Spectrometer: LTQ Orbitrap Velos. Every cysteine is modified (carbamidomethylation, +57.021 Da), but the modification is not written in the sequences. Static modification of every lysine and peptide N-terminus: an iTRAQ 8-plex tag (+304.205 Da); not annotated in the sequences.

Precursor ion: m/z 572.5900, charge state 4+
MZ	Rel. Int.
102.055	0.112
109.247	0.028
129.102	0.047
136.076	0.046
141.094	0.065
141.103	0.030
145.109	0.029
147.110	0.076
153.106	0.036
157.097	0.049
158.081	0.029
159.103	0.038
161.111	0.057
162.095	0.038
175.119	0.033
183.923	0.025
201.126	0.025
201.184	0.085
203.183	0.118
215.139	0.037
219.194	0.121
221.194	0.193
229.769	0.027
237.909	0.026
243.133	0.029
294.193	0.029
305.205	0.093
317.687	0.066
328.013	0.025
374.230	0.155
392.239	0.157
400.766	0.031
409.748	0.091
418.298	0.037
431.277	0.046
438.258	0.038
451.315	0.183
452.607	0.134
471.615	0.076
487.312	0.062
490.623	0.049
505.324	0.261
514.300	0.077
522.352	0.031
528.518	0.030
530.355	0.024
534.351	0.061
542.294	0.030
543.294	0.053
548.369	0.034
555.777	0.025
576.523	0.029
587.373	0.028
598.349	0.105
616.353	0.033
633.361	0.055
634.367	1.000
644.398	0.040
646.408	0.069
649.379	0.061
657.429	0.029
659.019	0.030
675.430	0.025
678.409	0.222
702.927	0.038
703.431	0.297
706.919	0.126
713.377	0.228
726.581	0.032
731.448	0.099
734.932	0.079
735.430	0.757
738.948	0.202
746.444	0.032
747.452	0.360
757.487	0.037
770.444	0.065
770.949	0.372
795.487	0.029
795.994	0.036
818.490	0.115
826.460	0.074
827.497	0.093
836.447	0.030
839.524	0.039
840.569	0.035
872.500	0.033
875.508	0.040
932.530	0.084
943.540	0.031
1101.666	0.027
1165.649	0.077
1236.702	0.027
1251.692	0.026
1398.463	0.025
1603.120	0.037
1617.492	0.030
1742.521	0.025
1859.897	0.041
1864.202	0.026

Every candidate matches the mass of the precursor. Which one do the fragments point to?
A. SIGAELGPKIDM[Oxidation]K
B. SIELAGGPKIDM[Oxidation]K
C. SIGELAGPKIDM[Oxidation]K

SIELAGGPKIDM[Oxidation]K, candidate B.

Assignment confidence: firm, 99%
Assigned peaks:
ion	m/z
y(1)	451.315
y(2)	598.349
y(3)	713.377
y(4)	826.460
y(6)^2	678.409
y(6)^3	452.607
y(7)^2	706.919
y(7)^3	471.615
y(8)^2	735.430
y(8)^3	490.623
y(9)^2	770.949
y(9)^3	514.300
y(10)^2	827.497
b(1)	392.239
b(2)	505.324
b(3)	634.367
b(4)	747.452
b(5)	818.490
b(6)	875.508
b(7)	932.530
b(9)^2	731.448
y(2)-CH4SO	534.351
y(3)-CH4SO	649.379
y(6)-CH4SO^2	646.408
y(8)-CH4SO^2	703.431
y(9)-CH4SO^2	738.948
y(10)-CH4SO^2	795.487
b(2)-H2O	487.312
b(3)-H2O	616.353
internal IE-CO	215.139
internal IE	243.133
internal PK	530.355
internal GPK	587.373
internal GGPK	644.398
imm(E)	102.055
whole tag	305.205
y(10)-CH4SO^2 iso1	795.994